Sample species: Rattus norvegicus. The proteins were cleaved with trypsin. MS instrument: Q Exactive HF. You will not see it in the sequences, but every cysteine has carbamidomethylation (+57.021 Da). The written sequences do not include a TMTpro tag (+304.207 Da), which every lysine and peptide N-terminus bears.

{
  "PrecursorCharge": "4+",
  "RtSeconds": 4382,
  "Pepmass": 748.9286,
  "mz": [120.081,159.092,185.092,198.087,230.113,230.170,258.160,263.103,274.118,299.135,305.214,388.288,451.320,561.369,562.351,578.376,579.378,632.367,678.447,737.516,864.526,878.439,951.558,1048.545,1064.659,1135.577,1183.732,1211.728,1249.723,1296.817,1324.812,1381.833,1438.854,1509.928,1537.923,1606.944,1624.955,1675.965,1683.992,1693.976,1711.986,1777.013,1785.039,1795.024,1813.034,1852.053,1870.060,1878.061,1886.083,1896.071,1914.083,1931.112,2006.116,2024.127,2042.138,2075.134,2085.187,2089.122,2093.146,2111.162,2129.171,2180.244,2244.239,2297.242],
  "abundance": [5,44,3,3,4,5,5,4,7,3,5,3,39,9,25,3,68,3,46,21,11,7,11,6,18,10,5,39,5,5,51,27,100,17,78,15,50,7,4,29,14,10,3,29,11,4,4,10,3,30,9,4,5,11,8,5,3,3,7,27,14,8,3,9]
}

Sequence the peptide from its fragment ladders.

The uncharged mass of the precursor at m/z 748.9286 (4+) is 2991.685 Da.

Take water plus a proton (19.018) as the start and read the y series from the C-terminus:
y1 451.320: +432.302 = K(+304.21)
y2 579.378: +128.058 = Q
y3 678.447: +99.069 = V
y4 864.526: +186.079 = W
y5 951.558: +87.032 = S
From the last y ion up to MH+: 2041.13 = a gap (residues unknown)

The b-ion series, read from the N-terminus, with a start of 1.007 (one proton):
b1 737.516: +736.509 = K(+304.21) with the terminal +304.21
b? 1064.659: +327.143 = a gap (residues unknown)
b? 1211.728: +147.069 = F
b? 1324.812: +113.084 = L/I
b? 1381.833: +57.021 = G
b? 1438.854: +57.021 = G
b? 1537.923: +99.069 = V
b? 1624.955: +87.032 = S
b? 1711.986: +87.031 = S
b? 1813.034: +101.048 = T
b? 1914.083: +101.049 = T
b? 2042.138: +128.055 = Q
b? 2129.171: +87.033 = S

Putting the steps together: K[327.143]FLGGVSSTTQSWVQK. This is not a full sequence. I and L are not distinguished.

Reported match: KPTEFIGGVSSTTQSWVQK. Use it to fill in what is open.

327.143: PTE, 327.143 by calculation
Calculated mass 2991.685 Da; observed 2991.685 Da.

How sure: high, 99%
What each peak is: {"120.081": "imm(F)", "159.092": "imm(W)", "230.113": "int TQ", "274.118": "int SW", "305.214": "tag ion", "451.320": "y1", "561.369": "y2-H2O", "562.351": "y2-NH3", "579.378": "y2", "678.447": "y3", "737.516": "b1", "864.526": "y4", "951.558": "y5", "1064.659": "b4", "1183.732": "a5", "1211.728": "b5", "1296.817": "a6", "1324.812": "b6", "1381.833": "b7", "1438.854": "b8", "1509.928": "a9", "1537.923": "b9", "1606.944": "b10-H2O", "1624.955": "b10", "1683.992": "a11", "1693.976": "b11-H2O", "1711.986": "b11", "1785.039": "a12", "1795.024": "b12-H2O", "1813.034": "b12", "1886.083": "a13", "1896.071": "b13-H2O", "1914.083": "b13", "2024.127": "b14-H2O", "2042.138": "b14", "2111.162": "b15-H2O", "2129.171": "b15", "2297.242": "b16-H2O"}